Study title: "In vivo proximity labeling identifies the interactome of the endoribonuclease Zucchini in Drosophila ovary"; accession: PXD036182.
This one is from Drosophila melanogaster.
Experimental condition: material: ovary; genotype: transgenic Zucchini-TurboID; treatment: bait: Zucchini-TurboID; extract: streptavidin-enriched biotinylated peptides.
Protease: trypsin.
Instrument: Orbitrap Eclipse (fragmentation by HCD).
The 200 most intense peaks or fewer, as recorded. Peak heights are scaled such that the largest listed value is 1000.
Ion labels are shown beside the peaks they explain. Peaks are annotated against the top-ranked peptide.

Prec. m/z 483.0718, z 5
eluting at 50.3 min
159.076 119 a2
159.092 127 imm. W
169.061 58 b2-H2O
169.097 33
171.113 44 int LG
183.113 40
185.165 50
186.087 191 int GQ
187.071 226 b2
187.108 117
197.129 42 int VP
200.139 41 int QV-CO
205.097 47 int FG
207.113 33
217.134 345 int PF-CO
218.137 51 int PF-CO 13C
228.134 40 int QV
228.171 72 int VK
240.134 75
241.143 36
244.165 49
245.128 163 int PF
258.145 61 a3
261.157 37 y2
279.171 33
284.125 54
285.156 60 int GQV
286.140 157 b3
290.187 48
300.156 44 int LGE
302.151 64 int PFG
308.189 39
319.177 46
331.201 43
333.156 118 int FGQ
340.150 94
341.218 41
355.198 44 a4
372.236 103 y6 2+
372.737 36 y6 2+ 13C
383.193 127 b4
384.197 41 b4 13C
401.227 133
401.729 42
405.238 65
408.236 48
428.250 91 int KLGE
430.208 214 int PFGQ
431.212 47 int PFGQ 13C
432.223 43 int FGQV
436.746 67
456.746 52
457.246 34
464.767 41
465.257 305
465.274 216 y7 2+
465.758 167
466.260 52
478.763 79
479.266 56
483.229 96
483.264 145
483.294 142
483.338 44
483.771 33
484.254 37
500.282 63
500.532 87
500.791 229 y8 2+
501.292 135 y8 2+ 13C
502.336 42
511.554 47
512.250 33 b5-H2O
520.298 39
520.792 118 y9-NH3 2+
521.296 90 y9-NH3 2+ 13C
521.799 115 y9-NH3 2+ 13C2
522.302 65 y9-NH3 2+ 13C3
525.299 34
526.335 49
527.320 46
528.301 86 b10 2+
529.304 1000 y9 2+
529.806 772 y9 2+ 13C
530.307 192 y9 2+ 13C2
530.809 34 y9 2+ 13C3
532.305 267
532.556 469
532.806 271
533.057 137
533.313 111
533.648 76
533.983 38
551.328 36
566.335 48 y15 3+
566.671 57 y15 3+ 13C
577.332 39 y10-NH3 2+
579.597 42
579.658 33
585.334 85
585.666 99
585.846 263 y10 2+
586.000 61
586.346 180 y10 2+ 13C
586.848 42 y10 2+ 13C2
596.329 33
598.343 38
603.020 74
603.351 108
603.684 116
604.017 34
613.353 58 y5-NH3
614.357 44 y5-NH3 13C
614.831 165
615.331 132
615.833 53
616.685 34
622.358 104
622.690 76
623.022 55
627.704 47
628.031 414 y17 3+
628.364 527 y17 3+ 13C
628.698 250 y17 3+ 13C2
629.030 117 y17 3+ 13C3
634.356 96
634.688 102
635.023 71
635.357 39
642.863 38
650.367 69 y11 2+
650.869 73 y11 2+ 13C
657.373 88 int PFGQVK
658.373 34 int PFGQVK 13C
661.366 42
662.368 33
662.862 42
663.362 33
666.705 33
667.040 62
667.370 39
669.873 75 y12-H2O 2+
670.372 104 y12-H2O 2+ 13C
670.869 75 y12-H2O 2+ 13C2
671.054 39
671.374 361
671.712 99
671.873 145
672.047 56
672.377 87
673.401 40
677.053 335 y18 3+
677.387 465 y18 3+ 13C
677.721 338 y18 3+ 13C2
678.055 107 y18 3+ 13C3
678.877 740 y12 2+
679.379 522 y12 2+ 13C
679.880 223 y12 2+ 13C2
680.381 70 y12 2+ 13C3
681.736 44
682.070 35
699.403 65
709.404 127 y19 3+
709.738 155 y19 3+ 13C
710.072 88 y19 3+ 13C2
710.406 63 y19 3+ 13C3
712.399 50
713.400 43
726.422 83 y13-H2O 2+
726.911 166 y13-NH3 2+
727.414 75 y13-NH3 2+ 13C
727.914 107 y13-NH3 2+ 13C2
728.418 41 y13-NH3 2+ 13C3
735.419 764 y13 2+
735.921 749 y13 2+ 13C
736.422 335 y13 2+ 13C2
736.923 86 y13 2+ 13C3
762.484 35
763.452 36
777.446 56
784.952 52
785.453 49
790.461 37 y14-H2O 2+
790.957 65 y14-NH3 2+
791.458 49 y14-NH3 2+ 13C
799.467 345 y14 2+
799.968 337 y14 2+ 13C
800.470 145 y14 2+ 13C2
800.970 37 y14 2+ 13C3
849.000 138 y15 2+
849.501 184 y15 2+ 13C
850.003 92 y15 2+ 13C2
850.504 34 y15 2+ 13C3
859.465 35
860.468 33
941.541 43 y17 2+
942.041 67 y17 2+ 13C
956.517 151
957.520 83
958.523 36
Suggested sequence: ADVPFGQVKLGEIGAWLGRRNK
Confidence in the match: 0.99
Formula: C109H175N33O29
Precursor error: -0.3 ppm
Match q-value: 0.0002
Residues the ladder does not order: A1-D2, G6-Q7, L17-R20, N21-K22